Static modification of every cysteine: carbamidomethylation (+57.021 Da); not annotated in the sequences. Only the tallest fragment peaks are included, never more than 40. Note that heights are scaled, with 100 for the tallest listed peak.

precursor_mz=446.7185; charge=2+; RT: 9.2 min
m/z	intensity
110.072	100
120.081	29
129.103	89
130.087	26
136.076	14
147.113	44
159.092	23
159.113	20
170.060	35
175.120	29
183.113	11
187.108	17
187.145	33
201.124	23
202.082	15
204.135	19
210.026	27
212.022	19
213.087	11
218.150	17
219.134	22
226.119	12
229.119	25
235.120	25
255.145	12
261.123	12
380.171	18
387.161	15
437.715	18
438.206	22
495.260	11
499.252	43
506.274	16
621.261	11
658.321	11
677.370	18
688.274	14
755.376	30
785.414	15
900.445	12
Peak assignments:
y1 +K: 147.113
y4 +FSN: 495.260
y5 +Y: 658.321
y6 +P: 755.376
b2 +HP: 235.120
y1-H2O: 129.103
y1-NH3: 130.087
b3-H2O: 380.171
precursor-H2O 2+: 437.715
precursor-NH3 2+: 438.206
immonium H: 110.072
immonium F: 120.081
immonium Y: 136.076
Shortlist:
1. HPYFSNK [98%]
Modified residues: none; Molecular formula: C42H57N11O11; Explained intensity: 45%; Cleavages seen: 4 of 6; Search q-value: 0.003; Protein: Cytochrome b (mt-cyb, Q9MIX8); Protein positions: 221-227; Organism: Danio rerio; Residues whose order the peaks leave open: F4-N6

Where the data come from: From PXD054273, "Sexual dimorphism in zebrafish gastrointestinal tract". Sampled organism(s): Danio rerio. The peptides result from digestion with trypsin. Which instrument and fragmentation? Q Exactive HF and HCD.